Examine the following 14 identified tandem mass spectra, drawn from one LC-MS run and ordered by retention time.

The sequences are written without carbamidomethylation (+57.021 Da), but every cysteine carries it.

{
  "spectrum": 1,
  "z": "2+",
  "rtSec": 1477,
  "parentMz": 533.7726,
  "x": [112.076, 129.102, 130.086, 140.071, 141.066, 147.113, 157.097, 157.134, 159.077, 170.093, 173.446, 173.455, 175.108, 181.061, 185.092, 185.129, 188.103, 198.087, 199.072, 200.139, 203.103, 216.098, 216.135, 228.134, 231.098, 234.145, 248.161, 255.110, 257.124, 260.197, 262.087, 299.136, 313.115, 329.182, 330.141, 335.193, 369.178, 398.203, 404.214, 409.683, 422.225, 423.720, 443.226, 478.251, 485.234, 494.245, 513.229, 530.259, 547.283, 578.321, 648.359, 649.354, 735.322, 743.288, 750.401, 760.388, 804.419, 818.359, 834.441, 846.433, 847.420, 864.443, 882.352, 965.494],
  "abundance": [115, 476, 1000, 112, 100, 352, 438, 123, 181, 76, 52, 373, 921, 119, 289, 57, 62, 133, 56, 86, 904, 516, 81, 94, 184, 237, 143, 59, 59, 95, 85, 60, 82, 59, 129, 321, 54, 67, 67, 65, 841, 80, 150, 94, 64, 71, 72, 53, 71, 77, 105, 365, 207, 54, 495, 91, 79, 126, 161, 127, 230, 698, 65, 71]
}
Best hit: TTNTNISTSK
Conf.: high, 99%
Not ruled out: nothing close
Mods: none
Precursor error: +0.4 ppm
Cleavages seen: 8 of 9
Protein match: MORN repeat protein (HMPREF0397_0398, D5RB13)
What each peak is:
147.113  y1
234.145  y2
335.193  y3
422.225  y4
649.354  y6
750.401  y7
864.443  y8
965.494  y9
203.103  b2
129.102  y1-H2O
130.086  y1-NH3
216.135  y2-H2O
404.214  y4-H2O
846.433  y8-H2O
847.420  y8-NH3
423.720  y8-H2O^2+
185.092  b2-H2O
299.136  b3-H2O
175.108  a2
188.103  TN-CO internal
198.087  TN-H2O internal
200.139  NI-CO internal
216.098  TN internal
228.134  NI internal
329.182  TNI internal
330.141  NTN internal
443.226  NTNI internal

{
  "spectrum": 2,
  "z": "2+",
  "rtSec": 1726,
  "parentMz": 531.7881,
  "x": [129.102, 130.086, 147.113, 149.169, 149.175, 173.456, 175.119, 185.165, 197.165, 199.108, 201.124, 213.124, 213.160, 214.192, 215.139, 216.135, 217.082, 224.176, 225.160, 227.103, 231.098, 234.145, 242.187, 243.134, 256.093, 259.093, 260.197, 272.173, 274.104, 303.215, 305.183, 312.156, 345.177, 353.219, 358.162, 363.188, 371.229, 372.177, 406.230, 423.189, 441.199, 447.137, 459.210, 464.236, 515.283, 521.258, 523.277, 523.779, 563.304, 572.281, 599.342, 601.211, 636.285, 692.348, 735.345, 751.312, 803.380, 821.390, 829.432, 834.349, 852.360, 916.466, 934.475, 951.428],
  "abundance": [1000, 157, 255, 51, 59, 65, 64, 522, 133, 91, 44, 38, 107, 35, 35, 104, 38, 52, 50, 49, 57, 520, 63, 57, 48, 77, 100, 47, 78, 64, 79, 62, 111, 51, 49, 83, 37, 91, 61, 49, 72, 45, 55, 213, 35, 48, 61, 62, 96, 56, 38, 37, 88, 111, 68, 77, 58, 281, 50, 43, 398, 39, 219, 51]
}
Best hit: KLEEVTESK
Conf.: high, 99%
Not ruled out: nothing close
Mods: none
Precursor error: +1.1 ppm
Cleavages seen: 8 of 8
Protein match: Chromosome partition protein Smc (smc, Q8REH4)
What each peak is:
147.113  y1
234.145  y2
363.188  y3
464.236  y4
563.304  y5
692.348  y6
821.390  y7
934.475  y8
242.187  b2
371.229  b3
599.342  b5
829.432  b7
916.466  b8
129.102  y1-H2O
130.086  y1-NH3
216.135  y2-H2O
345.177  y3-H2O
803.380  y7-H2O
224.176  b2-H2O
225.160  b2-NH3
353.219  b3-H2O
214.192  a2
523.277  prec-NH3^2+
358.162  EEV internal
372.177  LEE internal
459.210  EEVT internal
523.779  prec-NH3^2+ isotope

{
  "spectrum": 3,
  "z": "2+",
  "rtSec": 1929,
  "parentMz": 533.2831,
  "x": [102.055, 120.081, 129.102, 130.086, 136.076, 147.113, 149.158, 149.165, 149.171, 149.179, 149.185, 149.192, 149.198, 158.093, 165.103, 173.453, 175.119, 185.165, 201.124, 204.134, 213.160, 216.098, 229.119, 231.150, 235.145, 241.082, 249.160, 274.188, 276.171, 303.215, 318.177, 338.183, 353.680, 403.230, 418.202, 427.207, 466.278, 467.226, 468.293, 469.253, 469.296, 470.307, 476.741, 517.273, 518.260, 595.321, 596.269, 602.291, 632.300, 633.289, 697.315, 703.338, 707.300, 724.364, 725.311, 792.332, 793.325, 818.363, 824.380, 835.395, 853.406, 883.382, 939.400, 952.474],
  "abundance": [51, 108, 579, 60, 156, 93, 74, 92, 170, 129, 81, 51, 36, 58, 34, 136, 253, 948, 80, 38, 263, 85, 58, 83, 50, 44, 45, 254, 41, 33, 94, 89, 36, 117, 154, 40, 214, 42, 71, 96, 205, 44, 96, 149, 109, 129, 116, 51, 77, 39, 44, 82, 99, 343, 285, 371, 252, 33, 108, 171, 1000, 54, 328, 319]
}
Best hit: IVEEEYRK
Conf.: high, 99%
Not ruled out: nothing close
Mods: none
Precursor error: +1.3 ppm
Cleavages seen: 7 of 7
Protein match: Ethanolamine utilization protein EutA (eutA, D5RF39)
What each peak is:
147.113  y1
303.215  y2
466.278  y3
595.321  y4
724.364  y5
853.406  y6
427.207  y6^2+
952.474  y7
476.741  y7^2+
213.160  b2
129.102  y1-H2O
130.086  y1-NH3
353.680  y5-H2O^2+
835.395  y6-H2O
418.202  y6-H2O^2+
185.165  a2
201.124  VE-CO internal
229.119  VE internal
102.055  Imm-E
136.076  Imm-Y

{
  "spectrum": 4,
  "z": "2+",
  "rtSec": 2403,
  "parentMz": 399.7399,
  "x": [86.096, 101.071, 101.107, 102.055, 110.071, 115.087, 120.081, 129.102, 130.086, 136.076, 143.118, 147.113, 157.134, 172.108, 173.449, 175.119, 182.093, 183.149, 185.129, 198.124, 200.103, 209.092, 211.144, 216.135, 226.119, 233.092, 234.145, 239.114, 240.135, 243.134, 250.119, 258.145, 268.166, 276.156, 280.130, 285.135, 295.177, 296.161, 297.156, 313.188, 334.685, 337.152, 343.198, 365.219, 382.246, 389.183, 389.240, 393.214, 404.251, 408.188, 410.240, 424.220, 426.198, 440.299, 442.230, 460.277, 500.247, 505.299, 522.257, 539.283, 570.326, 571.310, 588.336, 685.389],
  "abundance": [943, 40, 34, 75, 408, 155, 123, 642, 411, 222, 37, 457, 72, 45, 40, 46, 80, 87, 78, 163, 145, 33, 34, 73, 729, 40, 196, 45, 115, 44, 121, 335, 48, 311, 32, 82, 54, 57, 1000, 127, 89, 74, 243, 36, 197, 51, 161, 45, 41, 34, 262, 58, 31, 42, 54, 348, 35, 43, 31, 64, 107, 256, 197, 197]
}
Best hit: IPQAIEK
Conf.: high, 99%
Not ruled out: nothing close
Mods: none
Precursor error: +0.7 ppm
Cleavages seen: 6 of 6
Protein match: tRNA-2-methylthio-N(6)-dimethylallyladenosine synthase (miaB, Q8RG43)
What each peak is:
147.113  y1
276.156  y2
389.240  y3
460.277  y4
588.336  y5
685.389  y6
343.198  y6^2+
211.144  b2
410.240  b4
129.102  y1-H2O
130.086  y1-NH3
258.145  y2-H2O
570.326  y5-H2O
571.310  y5-NH3
334.685  y6-NH3^2+
393.214  b4-NH3
183.149  a2
382.246  a4
157.134  AI-CO internal
172.108  QA-CO internal
185.129  AI internal
198.124  PQ-CO internal
200.103  QA internal
226.119  PQ internal
243.134  IE internal
297.156  PQA internal
313.188  QAI internal
442.230  QAIE internal
539.283  PQAIE internal
86.096  Imm-L/I
101.071  Imm-Q
101.107  Imm-K
102.055  Imm-E

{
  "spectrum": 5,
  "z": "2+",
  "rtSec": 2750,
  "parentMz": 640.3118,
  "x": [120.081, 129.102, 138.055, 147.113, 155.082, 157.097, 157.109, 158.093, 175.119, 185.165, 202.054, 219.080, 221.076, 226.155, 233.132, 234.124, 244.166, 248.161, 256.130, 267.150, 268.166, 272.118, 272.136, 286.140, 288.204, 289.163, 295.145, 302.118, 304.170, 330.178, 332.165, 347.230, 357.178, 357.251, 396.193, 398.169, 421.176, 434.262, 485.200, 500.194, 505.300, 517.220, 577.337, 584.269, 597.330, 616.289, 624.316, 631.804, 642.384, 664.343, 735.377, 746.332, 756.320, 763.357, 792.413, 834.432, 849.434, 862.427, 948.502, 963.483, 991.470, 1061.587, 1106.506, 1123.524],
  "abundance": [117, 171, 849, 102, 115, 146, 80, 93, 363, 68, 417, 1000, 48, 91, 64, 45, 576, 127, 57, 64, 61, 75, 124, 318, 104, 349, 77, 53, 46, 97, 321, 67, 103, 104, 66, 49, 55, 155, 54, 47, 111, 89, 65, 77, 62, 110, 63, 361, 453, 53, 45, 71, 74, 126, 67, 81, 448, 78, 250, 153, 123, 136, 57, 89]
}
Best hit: RCAEVFVENR
Conf.: high, 99%
Not ruled out: nothing close
Mods: only the fixed ones
Precursor error: -3.8 ppm
Cleavages seen: 7 of 9
Protein match: Glycine--tRNA ligase alpha subunit (glyQ, Q8RH45)
What each peak is:
175.119  y1
289.163  y2
664.343  y5
1123.524  y9
517.220  b4
616.289  b5
763.357  b6
862.427  b7
991.470  b8
157.109  y1-H2O
158.093  y1-NH3
272.136  y2-NH3
1106.506  y9-NH3
500.194  b4-NH3
746.332  b6-NH3
834.432  a7
631.804  prec-NH3^2+
120.081  Imm-F
Probable second peptide in the scan: AM[+15.9949]IVGGTEASVTK [z=2] - y1 147.113, b2 219.080, y2 248.161, b3 332.165, y3 347.230, y4 434.262, y5 505.300, y8 792.413, y9 849.434, y10 948.502, y11 1061.587

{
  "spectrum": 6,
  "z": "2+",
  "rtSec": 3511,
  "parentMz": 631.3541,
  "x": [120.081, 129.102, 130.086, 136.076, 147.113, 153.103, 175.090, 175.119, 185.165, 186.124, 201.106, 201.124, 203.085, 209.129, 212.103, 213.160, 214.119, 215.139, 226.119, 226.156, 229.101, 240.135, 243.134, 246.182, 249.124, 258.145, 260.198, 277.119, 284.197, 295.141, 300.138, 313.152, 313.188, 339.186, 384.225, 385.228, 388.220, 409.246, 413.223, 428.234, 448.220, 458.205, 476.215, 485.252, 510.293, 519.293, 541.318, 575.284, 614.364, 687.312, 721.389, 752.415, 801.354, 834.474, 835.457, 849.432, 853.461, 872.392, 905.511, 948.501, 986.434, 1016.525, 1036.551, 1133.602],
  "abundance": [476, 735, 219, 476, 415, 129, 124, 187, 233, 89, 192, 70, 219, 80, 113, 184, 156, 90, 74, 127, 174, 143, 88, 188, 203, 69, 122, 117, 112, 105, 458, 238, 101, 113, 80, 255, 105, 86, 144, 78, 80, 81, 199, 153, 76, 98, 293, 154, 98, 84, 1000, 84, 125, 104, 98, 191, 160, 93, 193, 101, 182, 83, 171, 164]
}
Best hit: KPMAIPNTYVK
Conf.: high, 99%
Not ruled out: nothing close
Mods: none
Precursor error: +2.9 ppm
Cleavages seen: 9 of 10
Protein match: Putative ATP synthase F0, A subunit (HMPREF0397_1437, D5RE02)
What each peak is:
147.113  y1
246.182  y2
409.246  y3
510.293  y4
721.389  y6
834.474  y7
905.511  y8
1036.551  y9
1133.602  y10
226.156  b2
428.234  b4
541.318  b5
752.415  b7
853.461  b8
1016.525  b9
129.102  y1-H2O
130.086  y1-NH3
209.129  b2-NH3
339.186  b3-H2O
835.457  b8-H2O
295.141  PNT-H2O internal
300.138  PMA internal
313.152  PNT internal
413.223  PMAI internal
476.215  PNTY internal
575.284  PNTYV internal
136.076  Imm-Y
Probable second peptide in the scan: FENANSDFYR [z=2] - y1 175.119, b2 277.119, y3 485.252, y5 687.312, y6 801.354, y7 872.392, y8 986.434

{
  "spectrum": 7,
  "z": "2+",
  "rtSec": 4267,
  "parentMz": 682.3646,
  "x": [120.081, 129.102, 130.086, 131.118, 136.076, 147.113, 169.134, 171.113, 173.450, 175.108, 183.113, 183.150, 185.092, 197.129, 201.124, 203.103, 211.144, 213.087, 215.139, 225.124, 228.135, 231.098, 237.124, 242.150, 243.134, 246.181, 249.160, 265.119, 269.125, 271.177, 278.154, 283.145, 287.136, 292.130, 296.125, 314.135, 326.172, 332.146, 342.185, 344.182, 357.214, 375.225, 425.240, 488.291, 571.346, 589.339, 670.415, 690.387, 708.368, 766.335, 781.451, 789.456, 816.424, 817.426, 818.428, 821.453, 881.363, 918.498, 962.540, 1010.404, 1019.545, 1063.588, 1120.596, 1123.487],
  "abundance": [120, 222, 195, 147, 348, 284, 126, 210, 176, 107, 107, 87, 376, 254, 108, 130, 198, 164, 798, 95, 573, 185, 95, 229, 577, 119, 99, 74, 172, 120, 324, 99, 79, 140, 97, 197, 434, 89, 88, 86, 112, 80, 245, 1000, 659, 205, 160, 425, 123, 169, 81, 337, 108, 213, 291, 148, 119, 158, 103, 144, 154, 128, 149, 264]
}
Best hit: LETTEVTTPLMK with an M+1 precursor
Conf.: fairly high, 90%
Not ruled out: nothing close
Mods: none
Cleavages seen: 9 of 11
What each peak is:
147.113  y1
278.154  y2
488.291  y4
589.339  y5
690.387  y6
789.456  y7
918.498  y8
1019.545  y9
1120.596  y10
243.134  b2
344.182  b3
129.102  y1-H2O
130.086  y1-NH3
225.124  b2-H2O
326.172  b3-H2O
215.139  a2
314.135  ETT-H2O internal
332.146  ETT internal
342.185  PLM internal
Probable second peptide in the scan: LQLEDMQMSNR [z=2] - b2 242.150, y6 766.335, y7 881.363, y8 1010.404, y9 1123.487

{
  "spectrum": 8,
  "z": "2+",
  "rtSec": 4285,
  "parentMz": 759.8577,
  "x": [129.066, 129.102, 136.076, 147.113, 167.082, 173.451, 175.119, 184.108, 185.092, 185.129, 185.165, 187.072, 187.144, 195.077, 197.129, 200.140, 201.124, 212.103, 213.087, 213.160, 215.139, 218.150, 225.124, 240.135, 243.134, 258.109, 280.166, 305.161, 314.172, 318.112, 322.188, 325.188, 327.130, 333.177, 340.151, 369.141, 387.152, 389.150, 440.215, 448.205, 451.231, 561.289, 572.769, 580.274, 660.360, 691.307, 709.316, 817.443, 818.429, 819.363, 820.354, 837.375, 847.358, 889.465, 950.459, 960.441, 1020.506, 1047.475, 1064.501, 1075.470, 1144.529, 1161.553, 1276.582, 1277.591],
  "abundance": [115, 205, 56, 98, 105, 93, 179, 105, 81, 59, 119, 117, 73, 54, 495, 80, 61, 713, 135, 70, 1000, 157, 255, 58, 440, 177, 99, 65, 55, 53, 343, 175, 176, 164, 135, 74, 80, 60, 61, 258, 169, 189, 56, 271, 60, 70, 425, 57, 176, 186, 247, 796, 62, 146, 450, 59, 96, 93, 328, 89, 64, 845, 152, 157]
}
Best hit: EIDPNIQEEEFR
Conf.: high, 99%
Not ruled out: nothing close
Mods: none
Precursor error: +0.7 ppm
Cleavages seen: 10 of 11
Protein match: 7TM-HD extracellular (HMPREF0397_0582, D5RBJ7)
What each peak is:
175.119  y1
322.188  y2
451.231  y3
580.274  y4
709.316  y5
837.375  y6
950.459  y7
1064.501  y8
1161.553  y9
1276.582  y10
243.134  b2
305.161  y2-NH3
691.307  y5-H2O
819.363  y6-H2O
820.354  y6-NH3
1047.475  y8-NH3
1144.529  y9-NH3
572.769  y9-NH3^2+
225.124  b2-H2O
340.151  b3-H2O
215.139  a2
184.108  PN-CO internal
185.092  DP-CO internal
212.103  PN internal
213.087  DP internal
258.109  QE internal
325.188  PNI internal
327.130  DPN internal
369.141  QEE-H2O internal
387.152  QEE internal
440.215  IDPN internal
1277.591  y10 isotope

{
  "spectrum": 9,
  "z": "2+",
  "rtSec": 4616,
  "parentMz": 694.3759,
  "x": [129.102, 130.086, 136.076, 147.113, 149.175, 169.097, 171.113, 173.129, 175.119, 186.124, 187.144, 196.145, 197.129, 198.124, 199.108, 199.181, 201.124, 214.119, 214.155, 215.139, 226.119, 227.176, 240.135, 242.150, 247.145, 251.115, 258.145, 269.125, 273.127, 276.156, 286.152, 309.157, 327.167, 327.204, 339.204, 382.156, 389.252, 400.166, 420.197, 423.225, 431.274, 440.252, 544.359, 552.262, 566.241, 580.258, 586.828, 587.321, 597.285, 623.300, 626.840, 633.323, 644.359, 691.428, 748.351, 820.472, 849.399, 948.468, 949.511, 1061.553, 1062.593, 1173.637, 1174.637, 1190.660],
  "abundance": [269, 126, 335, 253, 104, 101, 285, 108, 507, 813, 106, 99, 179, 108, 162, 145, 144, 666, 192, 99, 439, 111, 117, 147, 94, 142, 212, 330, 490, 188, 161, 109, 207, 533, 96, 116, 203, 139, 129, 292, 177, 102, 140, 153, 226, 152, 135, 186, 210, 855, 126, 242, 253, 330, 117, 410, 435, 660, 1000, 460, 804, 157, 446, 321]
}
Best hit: NVLIVTDEDTIR
Conf.: high, 99%
Not ruled out: nothing close
Mods: none
Precursor error: +1.3 ppm
Cleavages seen: 8 of 11
Protein match: phosphoglycerate mutase (2,3-diphosphoglycerate-dependent) (HMPREF0397_0596, D5RBL1)
What each peak is:
175.119  y1
389.252  y3
633.323  y5
748.351  y6
849.399  y7
948.468  y8
1061.553  y9
1174.637  y10
214.119  b2
327.204  b3
186.124  a2
Probable second peptide in the scan: TPQIEEFIQKR [z=2] - b2 199.108, b3 327.167, y3 431.274, b4 440.252, y4 544.359, y5 691.428, y6 820.472, y7 949.511, y8 1062.593, y9 1190.660

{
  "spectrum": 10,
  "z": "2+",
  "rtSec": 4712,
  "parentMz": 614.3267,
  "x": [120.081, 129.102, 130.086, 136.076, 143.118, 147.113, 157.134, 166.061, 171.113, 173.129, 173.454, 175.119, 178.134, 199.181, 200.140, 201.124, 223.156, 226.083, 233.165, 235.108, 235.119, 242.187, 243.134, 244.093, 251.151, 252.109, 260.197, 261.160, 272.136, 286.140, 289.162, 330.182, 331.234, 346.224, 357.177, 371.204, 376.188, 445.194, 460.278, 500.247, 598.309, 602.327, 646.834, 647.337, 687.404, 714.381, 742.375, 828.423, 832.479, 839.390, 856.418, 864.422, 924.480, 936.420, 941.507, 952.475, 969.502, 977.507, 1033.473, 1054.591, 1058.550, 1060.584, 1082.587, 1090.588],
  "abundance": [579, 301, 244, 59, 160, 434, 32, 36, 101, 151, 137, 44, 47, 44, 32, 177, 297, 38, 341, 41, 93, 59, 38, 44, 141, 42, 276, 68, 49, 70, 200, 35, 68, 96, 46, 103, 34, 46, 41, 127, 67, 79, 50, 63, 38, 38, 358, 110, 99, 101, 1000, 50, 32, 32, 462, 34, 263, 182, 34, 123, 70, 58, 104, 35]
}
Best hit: HILFDVVDNR
Conf.: high, 99%
Not ruled out: nothing close
Mods: none
Precursor error: -1.6 ppm
Cleavages seen: 6 of 9
Protein match: Protein translocase subunit SecA (secA, Q8RI93)
What each peak is:
175.119  y1
289.162  y2
602.327  y5
864.422  y7
977.507  y8
1090.588  y9
251.151  b2
272.136  y2-NH3
346.224  b3-H2O
223.156  a2
376.188  LFD internal
120.081  Imm-F
Probable second peptide in the scan: RVDELENILK [z=2] - y1 147.113, y2 260.197, b3 371.204, b4 500.247, b6 742.375, b7 856.418, b8 969.502, b9 1082.587

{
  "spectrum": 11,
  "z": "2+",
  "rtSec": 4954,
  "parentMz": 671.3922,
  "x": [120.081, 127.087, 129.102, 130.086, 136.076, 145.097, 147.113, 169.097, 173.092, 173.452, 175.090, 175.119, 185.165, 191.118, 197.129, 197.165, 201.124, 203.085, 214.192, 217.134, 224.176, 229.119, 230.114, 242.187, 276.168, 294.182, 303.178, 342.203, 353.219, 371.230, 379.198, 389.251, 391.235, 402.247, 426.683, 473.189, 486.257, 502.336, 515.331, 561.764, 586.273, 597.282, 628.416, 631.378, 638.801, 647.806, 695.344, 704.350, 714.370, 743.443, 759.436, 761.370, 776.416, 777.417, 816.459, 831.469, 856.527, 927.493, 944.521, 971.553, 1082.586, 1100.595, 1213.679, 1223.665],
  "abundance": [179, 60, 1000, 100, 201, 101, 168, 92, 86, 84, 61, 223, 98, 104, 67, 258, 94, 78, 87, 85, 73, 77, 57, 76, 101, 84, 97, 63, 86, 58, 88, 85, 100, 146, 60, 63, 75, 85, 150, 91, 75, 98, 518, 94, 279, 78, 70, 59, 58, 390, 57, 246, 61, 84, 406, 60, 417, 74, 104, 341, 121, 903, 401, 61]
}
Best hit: KIEDIDLIVAGR
Conf.: high, 99%
Not ruled out: nothing close
Mods: none
Precursor error: +2.6 ppm
Cleavages seen: 10 of 11
Protein match: Electron transfer flavoprotein domain protein (etfB, D5RDU8)
What each peak is:
175.119  y1
303.178  y3
402.247  y4
515.331  y5
628.416  y6
743.443  y7
856.527  y8
971.553  y9
1100.595  y10
1213.679  y11
242.187  b2
371.230  b3
486.257  b4
714.370  b6
1082.586  y10-H2O
224.176  b2-H2O
353.219  b3-H2O
214.192  a2
201.124  DI-CO internal
229.119  DI internal
342.203  IDL internal
473.189  EDID internal

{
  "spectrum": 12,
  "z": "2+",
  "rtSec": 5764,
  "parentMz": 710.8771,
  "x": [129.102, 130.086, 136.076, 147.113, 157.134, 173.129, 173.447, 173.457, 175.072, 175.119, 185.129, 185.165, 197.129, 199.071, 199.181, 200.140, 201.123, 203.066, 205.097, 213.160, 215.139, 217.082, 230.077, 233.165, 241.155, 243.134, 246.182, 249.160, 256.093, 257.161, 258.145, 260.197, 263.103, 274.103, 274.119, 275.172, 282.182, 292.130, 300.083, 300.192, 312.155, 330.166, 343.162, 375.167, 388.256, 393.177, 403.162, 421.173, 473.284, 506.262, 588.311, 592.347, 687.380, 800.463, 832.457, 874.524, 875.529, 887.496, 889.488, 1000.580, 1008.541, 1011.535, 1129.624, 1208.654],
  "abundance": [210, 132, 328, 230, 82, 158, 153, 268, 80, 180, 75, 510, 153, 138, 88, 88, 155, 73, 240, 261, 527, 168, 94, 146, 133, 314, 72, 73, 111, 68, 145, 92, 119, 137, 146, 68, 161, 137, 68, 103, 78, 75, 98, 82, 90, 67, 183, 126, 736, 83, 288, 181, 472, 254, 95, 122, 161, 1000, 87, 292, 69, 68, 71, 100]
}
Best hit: FGSEISIVDGALGR
Conf.: high, 99%
Not ruled out: nothing close
Mods: none
Precursor error: +2.7 ppm
Cleavages seen: 9 of 13
Protein match: Uncharacterized protein (HMPREF0397_0997, D5RCR2)
What each peak is:
175.119  y1
473.284  y5
588.311  y6
687.380  y7
800.463  y8
887.496  y9
1000.580  y10
1129.624  y11
205.097  b2
292.130  b3
421.173  b4
274.119  b3-H2O
403.162  b4-H2O
393.177  a4
256.093  GSE-H2O internal
274.103  GSE internal
282.182  SIV-H2O internal
300.192  SIV internal
312.155  SEI-H2O internal
330.166  SEI internal
343.162  VDGA internal

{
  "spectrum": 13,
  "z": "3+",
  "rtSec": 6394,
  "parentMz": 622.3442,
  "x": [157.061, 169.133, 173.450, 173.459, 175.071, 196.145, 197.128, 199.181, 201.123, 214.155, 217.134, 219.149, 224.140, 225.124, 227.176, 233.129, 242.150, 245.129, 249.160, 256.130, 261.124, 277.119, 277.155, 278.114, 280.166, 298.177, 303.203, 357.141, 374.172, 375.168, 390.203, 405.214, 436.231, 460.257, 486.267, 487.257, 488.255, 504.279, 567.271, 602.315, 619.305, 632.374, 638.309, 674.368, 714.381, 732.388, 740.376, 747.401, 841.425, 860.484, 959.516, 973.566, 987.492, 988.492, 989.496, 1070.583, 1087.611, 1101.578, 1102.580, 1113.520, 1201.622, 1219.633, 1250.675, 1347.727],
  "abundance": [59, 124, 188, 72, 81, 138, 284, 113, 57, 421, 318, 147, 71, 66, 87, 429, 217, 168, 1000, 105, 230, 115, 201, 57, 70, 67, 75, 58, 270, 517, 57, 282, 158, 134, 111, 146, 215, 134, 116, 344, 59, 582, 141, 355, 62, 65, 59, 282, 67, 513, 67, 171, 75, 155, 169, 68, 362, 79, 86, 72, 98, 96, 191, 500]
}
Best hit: YIQIPYNILDTRLDK
Conf.: high, 99%
Not ruled out: nothing close
Mods: none
Precursor error: +0.7 ppm
Cleavages seen: 9 of 14
Protein match: Oxidoreductase, aldo/keto reductase family protein (HMPREF0397_1947, D5RFG2)
What each peak is:
632.374  y5
747.401  y6
860.484  y7
973.566  y8
1087.611  y9
1250.675  y10
1347.727  y11
674.368  y11^2+
277.155  b2
405.214  b3
1070.583  y9-NH3
249.160  a2
375.168  PYN internal
486.267  LDTR internal
504.279  YNIL internal

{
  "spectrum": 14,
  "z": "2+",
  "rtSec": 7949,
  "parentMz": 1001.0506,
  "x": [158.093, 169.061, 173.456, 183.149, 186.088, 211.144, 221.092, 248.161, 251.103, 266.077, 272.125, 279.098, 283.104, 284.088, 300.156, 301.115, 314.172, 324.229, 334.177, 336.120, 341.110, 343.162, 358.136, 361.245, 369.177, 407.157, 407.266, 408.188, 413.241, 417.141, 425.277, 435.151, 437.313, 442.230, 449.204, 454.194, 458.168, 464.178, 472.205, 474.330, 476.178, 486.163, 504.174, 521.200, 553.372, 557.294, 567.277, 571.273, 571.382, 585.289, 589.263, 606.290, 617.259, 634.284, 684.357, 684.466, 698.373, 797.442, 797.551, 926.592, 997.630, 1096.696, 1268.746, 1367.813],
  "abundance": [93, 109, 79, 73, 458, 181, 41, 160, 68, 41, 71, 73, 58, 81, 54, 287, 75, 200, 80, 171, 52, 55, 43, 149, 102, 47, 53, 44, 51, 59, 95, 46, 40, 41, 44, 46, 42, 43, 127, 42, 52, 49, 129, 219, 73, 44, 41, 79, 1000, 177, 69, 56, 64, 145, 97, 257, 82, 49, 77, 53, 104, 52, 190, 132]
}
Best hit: NADYGIVGDVAEILPLLTK
Conf.: high, 99%
Not ruled out: nothing close
Mods: none
Precursor error: +1.8 ppm
Cleavages seen: 15 of 18
Protein match: Rubredoxin (bcd, D5RDA0)
What each peak is:
248.161  y2
361.245  y3
474.330  y4
571.382  y5
684.466  y6
797.551  y7
926.592  y8
997.630  y9
1096.696  y10
1268.746  y12
1367.813  y13
186.088  b2
301.115  b3
464.178  b4
521.200  b5
634.284  b6
553.372  y5-H2O
169.061  b2-NH3
283.104  b3-H2O
284.088  b3-NH3
504.174  b5-NH3
617.259  b6-NH3
158.093  a2
606.290  a6
183.149  LP-CO internal
211.144  LP internal
221.092  YG internal
251.103  DY-CO internal
272.125  VGD internal
279.098  DY internal
300.156  VAE internal
314.172  AEI internal
324.229  ILP internal
334.177  YGI internal
336.120  DYG internal
343.162  GDVA internal
407.157  ADYG internal
413.241  VAEI internal
425.277  PLLT internal
437.313  ILPL internal
449.204  DYGI internal

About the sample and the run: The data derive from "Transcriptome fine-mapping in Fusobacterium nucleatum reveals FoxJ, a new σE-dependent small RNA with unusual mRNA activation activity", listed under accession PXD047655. The sample derives from Fusobacterium nucleatum subsp. nucleatum ATCC 23726. Sample conditions: strain: ATCC 23726; material: cells; genome: NZ_CP028109.1. Protein digestion was performed with trypsin. The instrument was Orbitrap Fusion, and the fragmentation method was HCD.